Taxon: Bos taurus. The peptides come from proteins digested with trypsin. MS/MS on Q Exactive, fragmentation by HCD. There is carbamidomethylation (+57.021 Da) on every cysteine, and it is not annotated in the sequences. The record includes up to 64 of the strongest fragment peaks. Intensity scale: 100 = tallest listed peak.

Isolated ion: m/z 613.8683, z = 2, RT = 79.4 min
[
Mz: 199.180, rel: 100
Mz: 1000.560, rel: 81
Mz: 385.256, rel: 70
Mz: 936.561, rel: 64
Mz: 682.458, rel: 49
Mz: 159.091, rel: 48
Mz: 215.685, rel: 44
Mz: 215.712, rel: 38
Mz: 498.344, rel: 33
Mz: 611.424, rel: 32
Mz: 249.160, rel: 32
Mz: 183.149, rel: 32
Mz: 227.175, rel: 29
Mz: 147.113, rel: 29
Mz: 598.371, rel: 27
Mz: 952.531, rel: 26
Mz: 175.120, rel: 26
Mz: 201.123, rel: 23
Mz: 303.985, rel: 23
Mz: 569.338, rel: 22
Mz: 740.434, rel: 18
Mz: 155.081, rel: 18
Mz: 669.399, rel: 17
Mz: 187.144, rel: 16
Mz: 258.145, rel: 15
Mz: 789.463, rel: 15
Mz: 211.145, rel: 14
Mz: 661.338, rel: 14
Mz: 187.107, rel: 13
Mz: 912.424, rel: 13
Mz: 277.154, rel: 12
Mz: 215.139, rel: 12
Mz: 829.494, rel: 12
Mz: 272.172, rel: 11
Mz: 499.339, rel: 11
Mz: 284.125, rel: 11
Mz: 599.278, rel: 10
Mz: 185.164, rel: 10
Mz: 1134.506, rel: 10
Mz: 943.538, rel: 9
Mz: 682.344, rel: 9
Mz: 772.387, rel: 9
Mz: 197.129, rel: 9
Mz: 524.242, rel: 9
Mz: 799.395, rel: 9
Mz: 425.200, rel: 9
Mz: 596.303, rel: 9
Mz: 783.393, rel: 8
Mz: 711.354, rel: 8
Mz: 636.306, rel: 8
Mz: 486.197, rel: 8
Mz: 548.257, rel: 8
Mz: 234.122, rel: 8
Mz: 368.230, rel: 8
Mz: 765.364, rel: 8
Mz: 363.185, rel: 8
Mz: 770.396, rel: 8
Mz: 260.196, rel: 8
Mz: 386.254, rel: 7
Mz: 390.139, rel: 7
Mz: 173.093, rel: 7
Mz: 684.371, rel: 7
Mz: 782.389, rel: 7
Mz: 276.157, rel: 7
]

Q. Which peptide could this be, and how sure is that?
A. LIGNM[Oxidation]ALLPIR
Estimated confidence: 99%
Competing matches: n/a

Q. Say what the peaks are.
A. a2 199.180; y9 1000.560; y3 385.256; y9-CH4SO 936.561; y6 682.458; y4 498.344; y5 611.424; b2 227.175; y1 175.120; y7 829.494; b6-NH3 599.278; y8 943.538; y3-NH3 368.230

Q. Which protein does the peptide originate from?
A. Actin-related protein 2/3 complex subunit 3 (ARPC3, Q3T035), residues 15 to 25.

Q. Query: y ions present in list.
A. y1, y3, y4, y5, y6, y7, y8 and y9.